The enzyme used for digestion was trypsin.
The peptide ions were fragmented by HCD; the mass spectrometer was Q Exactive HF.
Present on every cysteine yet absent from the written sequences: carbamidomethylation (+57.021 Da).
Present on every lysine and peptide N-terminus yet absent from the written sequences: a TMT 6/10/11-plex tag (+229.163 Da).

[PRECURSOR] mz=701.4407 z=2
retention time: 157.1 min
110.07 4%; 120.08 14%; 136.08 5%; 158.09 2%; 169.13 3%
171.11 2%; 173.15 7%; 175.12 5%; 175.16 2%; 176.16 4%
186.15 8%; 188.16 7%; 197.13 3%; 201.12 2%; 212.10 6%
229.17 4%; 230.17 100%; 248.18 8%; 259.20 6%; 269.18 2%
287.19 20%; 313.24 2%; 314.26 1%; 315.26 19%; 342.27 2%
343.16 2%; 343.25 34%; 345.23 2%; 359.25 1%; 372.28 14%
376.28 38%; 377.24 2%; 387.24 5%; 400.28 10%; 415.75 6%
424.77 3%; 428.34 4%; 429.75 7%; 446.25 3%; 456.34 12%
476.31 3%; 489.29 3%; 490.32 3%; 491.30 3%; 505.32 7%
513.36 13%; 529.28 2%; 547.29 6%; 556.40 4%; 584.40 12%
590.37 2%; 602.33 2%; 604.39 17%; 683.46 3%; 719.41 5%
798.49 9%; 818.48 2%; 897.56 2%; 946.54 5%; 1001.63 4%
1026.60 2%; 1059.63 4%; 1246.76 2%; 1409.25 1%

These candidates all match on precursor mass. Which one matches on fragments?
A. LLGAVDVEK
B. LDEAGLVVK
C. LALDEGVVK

Which one? A, LLGAVDVEK.

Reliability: 99%
Annotated peaks: 376.28 y1 +K, 505.32 y2 +E, 604.39 y3 +V, 719.41 y4 +D, 818.48 y5 +V, 946.54 y7 +GA, 1059.63 y8 +L, 343.25 b1 +L, 456.34 b2 +L, 513.36 b3 +G, 584.40 b4 +A, 683.46 b5 +V, 798.49 b6 +D, 897.56 b7 +V, 1026.60 b8 +E, 359.25 y1-NH3, 315.26 a1, 428.34 a2, 556.40 a4, 343.16 internal GAVD, 230.17 intact tag